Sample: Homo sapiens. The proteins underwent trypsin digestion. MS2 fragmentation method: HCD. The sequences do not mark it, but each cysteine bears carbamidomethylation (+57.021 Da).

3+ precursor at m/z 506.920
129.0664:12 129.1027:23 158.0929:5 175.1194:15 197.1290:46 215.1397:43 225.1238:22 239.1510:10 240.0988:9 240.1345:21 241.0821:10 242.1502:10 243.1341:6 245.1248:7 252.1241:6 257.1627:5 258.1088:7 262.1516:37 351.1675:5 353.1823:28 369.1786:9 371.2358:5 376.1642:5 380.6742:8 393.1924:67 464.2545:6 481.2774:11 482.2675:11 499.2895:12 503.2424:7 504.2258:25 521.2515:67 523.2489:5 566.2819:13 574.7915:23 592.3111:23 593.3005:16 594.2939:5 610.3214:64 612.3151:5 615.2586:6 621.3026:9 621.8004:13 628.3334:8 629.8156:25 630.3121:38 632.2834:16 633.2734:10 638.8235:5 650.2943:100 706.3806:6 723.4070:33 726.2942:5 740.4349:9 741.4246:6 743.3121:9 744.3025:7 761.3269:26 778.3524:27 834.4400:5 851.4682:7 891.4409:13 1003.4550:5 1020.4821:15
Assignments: 175.12 = y1 +R, 262.15 = y2 +S, 393.19 = y3 +M, 521.25 = y4 +Q, 650.29 = y5 +E, 778.35 = y6 +Q, 891.44 = y7 +L, 1020.48 = y8 +E, 574.79 = y9(2+) +K, 638.82 = y10(2+) +Q, 243.13 = b2 +EL, 499.29 = b4 +QK, 628.33 = b5 +E, 158.09 = y1-NH3, 245.12 = y2-NH3, 376.16 = y3-NH3, 503.24 = y4-H2O, 504.23 = y4-NH3, 252.12 = y4-H2O(2+), 632.28 = y5-H2O, 633.27 = y5-NH3, 761.33 = y6-NH3, 380.67 = y6-H2O(2+), 1003.46 = y8-NH3, 566.28 = y9-NH3(2+), 629.82 = y10-H2O(2+), 630.31 = y10-NH3(2+), 225.12 = b2-H2O, 353.18 = b3-H2O, 481.28 = b4-H2O, 482.27 = b4-NH3, 610.32 = b5-H2O, 723.41 = b6-H2O, 851.47 = b7-H2O, 215.14 = a2, 240.10 = internal QE-H2O, 242.15 = internal LQ, 257.16 = internal QK, 258.11 = internal QE
Peptide candidates:
  ELQKELQEQMSR - good, 90%
Mods: none
Formula: C62H107N19O23S
Theoretical neutral mass: 1517.7508 Da
Cleavages seen: 10 of 11
Protein: eIF5-mimic protein 2 (BZW1, Q7L1Q6)
Location: 256-267
Organism: Homo sapiens
Precursor neutral mass: 1517.738 Da